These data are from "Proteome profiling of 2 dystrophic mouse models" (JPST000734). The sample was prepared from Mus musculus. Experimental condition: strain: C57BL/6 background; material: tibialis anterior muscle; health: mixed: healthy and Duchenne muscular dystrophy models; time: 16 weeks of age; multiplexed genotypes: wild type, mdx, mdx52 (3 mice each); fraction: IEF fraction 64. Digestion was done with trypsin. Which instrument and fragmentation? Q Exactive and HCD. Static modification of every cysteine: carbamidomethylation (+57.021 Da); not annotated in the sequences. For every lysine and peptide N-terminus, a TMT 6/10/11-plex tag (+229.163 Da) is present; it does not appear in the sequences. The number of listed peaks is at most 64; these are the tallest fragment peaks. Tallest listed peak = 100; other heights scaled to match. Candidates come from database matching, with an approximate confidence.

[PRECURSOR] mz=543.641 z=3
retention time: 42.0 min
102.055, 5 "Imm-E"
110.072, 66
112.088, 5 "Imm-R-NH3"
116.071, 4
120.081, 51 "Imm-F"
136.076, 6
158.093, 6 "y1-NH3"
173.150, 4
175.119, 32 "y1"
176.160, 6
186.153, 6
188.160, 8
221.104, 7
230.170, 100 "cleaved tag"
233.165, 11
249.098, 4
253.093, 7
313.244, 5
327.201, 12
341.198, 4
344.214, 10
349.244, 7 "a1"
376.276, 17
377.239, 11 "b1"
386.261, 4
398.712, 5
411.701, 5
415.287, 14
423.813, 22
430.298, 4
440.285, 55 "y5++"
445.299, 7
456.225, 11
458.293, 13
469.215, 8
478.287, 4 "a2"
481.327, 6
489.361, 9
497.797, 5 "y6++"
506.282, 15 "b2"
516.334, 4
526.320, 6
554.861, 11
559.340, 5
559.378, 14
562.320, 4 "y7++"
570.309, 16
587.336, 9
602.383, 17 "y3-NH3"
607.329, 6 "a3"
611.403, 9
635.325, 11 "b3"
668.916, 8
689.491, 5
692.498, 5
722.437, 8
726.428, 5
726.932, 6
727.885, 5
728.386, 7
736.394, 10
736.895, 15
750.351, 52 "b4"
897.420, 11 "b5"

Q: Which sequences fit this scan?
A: {"FEEDFISKR": "very high"}

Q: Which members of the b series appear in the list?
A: b1, b2, b3, b4 and b5.

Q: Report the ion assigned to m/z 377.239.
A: The ion observed at m/z 377.239 is b1. It represents the first residue (F), charge 1+.

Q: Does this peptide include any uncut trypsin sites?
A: Yes; the enzyme missed 1, after K8.

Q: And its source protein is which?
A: Sorting nexin-18 (Snx18, Q91ZR2), residues 334 to 342.